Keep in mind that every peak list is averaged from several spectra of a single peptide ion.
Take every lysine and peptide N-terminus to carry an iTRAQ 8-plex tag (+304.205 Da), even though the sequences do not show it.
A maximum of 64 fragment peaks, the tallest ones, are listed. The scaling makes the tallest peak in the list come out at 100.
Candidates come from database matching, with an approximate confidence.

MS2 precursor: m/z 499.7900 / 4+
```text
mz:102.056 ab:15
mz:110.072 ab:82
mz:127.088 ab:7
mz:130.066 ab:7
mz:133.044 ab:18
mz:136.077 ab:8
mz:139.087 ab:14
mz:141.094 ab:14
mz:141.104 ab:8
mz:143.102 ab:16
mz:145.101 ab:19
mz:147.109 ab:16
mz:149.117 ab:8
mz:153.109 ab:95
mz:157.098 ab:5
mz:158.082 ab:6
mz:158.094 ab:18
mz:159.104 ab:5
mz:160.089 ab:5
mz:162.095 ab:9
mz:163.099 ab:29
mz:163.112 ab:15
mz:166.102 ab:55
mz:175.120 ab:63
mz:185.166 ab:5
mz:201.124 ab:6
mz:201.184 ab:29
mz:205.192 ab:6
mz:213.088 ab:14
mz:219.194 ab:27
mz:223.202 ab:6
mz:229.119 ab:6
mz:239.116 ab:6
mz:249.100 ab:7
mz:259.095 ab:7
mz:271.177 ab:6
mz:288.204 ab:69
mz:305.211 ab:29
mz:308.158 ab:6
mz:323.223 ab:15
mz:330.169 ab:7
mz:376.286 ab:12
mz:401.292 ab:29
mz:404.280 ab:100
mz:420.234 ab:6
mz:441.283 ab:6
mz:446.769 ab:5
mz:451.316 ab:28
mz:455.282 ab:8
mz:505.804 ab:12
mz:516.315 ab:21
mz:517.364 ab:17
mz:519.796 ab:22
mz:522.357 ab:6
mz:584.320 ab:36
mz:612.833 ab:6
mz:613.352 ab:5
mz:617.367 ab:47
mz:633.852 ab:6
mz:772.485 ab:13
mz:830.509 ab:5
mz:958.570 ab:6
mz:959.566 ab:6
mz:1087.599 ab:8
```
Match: VLGPTHEEVITDLIR, confident, 99%
Elemental formula: C82[13C]7H150N23[15N]O27 | Monoisotopic mass: 1995.1307 Da | Intensity explained: 55% | Bond coverage: 12 of 14 | Protein: Proline--tRNA ligase (proS, P16659) | Protein positions: 105-119 | Species: Escherichia coli | Order not shown by the fragments: G3-T5
Peaks accounted for: y1 +R at 175.120 | y2 +I at 288.204 | y3 +L at 401.292 | y4 +D at 516.315 | y5 +T at 617.367 | y8 +EVI at 958.570 | y9 +E at 1087.599 | y10(2+) +H at 612.833 | b1 +V at 404.280 | b2 +L at 517.364 | b5 +GPT at 772.485 | b6(2+) +H at 455.282 | b7(2+) +E at 519.796 | b8(2+) +E at 584.320 | b9(2+) +V at 633.852 | y1-NH3 at 158.094 | y2-NH3 at 271.177 | a1 at 376.286 | EV-CO internal at 201.124 | EV internal at 229.119 | TH internal at 239.116 | EE internal at 259.095 | ITD internal at 330.169 | immonium E at 102.056 | immonium H at 110.072 | whole tag at 305.211 | y8 13C at 959.566

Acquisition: This one is from Escherichia coli. Fragmentation method: HCD.